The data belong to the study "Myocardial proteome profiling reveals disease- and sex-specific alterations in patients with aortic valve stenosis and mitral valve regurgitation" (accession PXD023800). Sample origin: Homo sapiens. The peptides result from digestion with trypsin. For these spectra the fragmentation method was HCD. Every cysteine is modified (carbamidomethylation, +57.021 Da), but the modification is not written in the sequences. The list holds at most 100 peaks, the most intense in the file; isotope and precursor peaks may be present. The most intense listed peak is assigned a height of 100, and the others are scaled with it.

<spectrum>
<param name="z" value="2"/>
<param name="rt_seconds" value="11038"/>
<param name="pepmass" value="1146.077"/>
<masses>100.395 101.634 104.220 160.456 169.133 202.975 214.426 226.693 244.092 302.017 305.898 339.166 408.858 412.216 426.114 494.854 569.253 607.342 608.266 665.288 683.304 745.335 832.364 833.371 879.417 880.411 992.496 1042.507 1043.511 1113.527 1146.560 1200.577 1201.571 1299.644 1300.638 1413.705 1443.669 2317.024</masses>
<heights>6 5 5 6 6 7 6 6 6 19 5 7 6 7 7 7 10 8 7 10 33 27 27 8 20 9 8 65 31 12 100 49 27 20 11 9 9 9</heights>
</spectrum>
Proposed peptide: (pyro)-QLNETGGPVLVSAPISPEEQDK 90%
Modifications: cyclisation to pyroglutamate on the N-terminus | Molecular formula: C99H159N25O37 | Calculated mass: 2290.1329 Da | Share of listed intensity explained: 61% | Cleavages seen: 10 of 21 | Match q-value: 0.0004 | Taxon: Homo sapiens
Fragment matches: 745.34 = y6 | 832.36 = y7 | 1042.51 = y9 | 1113.53 = y10 | 1200.58 = y11 | 1299.64 = y12 | 339.17 = b3 | 569.25 = b5 | 683.30 = b7 | 879.42 = b9 | 992.50 = b10 | 608.27 = b6-18 | 665.29 = b7-18 | 244.09 = int. NE | 833.37 = y7 13C | 1043.51 = y9 13C | 1201.57 = y11 13C | 1300.64 = y12 13C